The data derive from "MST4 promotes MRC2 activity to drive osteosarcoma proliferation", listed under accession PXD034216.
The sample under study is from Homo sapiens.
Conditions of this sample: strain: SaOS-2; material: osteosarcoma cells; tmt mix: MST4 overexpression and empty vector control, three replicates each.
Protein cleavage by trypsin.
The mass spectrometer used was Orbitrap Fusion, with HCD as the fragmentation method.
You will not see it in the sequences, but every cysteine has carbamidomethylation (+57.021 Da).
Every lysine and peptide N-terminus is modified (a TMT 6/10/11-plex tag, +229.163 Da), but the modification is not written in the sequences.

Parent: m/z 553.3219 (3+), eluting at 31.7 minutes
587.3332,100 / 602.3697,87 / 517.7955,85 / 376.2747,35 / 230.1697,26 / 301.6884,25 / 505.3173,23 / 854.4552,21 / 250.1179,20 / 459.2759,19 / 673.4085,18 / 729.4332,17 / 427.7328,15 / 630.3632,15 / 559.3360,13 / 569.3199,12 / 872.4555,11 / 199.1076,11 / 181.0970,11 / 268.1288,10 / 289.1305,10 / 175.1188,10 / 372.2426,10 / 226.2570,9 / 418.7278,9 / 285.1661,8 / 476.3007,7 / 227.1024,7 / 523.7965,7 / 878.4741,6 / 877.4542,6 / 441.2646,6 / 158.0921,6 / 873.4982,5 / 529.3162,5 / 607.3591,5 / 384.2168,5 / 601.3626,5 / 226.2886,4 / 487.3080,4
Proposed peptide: AASQPTSLAPEK
Chance of being right: 99%
Elemental formula: C67[13C]8H126N16[15N]2O23
Intensity explained: 60%
Order not fixed by the main ion series: A1-A2, P5-L8
Interpreted peaks: 587.3332 (b4), 602.3697 (y3), 376.2747 (y1), 230.1697 (tag ion), 301.6884 (y3(2+)), 505.3173 (y2), 854.4552 (b7-18), 459.2759 (b3), 673.4085 (y4), 559.3360 (a4), 569.3199 (b4-18), 199.1076 (internal PT), 181.0970 (internal PT-18), 372.2426 (b2), 227.1024 (internal PE), 441.2646 (b3-18), 487.3080 (y2-18)